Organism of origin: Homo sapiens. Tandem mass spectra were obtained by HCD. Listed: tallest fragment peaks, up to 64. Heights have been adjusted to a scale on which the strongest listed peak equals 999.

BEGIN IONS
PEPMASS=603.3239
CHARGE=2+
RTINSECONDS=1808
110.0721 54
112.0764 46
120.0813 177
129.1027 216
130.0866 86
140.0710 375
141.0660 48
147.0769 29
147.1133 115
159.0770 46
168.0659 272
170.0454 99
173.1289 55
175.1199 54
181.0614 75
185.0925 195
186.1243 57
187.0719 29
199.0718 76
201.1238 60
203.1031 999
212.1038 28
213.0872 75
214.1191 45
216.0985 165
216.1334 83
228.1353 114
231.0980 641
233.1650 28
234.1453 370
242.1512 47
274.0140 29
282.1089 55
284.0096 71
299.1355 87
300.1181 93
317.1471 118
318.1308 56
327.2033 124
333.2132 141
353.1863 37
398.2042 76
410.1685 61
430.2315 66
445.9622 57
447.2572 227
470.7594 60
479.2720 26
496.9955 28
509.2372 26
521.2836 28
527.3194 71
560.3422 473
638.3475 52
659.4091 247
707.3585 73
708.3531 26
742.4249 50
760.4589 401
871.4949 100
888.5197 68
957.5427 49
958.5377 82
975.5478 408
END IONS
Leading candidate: TESQTVLNVSK [very strong]
Modifications: none | Calculated mass: 1204.6299 Da | Error: +2.7 ppm | Share of listed intensity explained: 69% | Cleavages seen: 9 of 10 | Protein: GRAM domain-containing protein 2B (GRAMD2B, Q96HH9) | Position in protein: 287-297 | Neutral mass: 1204.633 Da | Residues whose order the peaks leave open: T1-E2
Fragment ions: 147.1133 -> y1; 234.1453 -> y2; 333.2132 -> y3; 447.2572 -> y4; 560.3422 -> y5; 659.4091 -> y6; 760.4589 -> y7; 888.5197 -> y8; 975.5478 -> y9; 231.0980 -> b2; 318.1308 -> b3; 129.1027 -> y1-H2O; 130.0866 -> y1-NH3; 216.1334 -> y2-H2O; 430.2315 -> y4-NH3; 871.4949 -> y8-NH3; 957.5427 -> y9-H2O; 479.2720 -> y9-H2O(2+); 213.0872 -> b2-H2O; 300.1181 -> b3-H2O; 203.1031 -> a2; 173.1289 -> internal TV-CO; 186.1243 -> internal NV-CO; 201.1238 -> internal TV; 214.1191 -> internal NV; 216.0985 -> internal SQ; 228.1353 -> internal LN; 299.1355 -> internal SQT-H2O; 317.1471 -> internal SQT; 327.2033 -> internal VLN